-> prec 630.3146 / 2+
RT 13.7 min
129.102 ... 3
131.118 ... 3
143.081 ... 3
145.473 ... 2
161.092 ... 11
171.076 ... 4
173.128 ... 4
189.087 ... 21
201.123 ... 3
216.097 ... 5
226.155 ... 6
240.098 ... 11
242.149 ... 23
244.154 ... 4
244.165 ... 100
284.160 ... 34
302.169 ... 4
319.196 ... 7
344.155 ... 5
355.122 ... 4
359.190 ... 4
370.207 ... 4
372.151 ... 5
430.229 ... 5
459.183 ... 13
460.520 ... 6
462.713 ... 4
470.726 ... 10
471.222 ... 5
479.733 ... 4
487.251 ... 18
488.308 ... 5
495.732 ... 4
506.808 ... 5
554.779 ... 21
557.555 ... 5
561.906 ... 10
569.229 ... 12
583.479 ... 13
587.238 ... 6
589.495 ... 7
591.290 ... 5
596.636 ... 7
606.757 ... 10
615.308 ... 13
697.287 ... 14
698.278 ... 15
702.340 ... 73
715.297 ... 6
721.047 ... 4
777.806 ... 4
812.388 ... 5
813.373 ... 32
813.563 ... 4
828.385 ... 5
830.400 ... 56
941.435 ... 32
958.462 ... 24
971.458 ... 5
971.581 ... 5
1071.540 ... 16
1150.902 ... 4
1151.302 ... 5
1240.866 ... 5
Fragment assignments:
244.165,y2
359.190,y3
487.251,y4
615.308,y5
702.340,y6
830.400,y7
958.462,y8
479.733,y8++
1071.540,y9
189.087,b2
302.169,b3
430.229,b4
129.102,y1-H2O
226.155,y2-H2O
812.388,y7-H2O
813.373,y7-NH3
941.435,y8-NH3
470.726,y8-H2O++
471.222,y8-NH3++
171.076,b2-H2O
284.160,b3-H2O
161.092,a2
173.128,internal-SL-CO
201.123,internal-SL
216.097,internal-QS
242.149,internal-LQ
344.155,internal-QQS
370.207,internal-LQQ
372.151,internal-QQD
459.183,internal-SQQD
First choice: TSLQQSQQDPK, 99%
Mods: none
Molecular formula: C51H86N16O21
Calculated mass: 1258.6153 Da
Mass error: -0.6 ppm
Backbone bonds with an ion: 8 of 10
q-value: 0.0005
Protein: Uncharacterized protein (SS50377_13345, V6LPK1)
Position in protein: 418-428
Organism: Spironucleus salmonicida
Precursor neutral mass: 1258.615 Da

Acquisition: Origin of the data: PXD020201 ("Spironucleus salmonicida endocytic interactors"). Sampled organism(s): Spironucleus salmonicida. The sample: extract: native anti-HA co-immunoprecipitation eluate. Digestion enzyme: trypsin. Instrument | Orbitrap Fusion Lumos.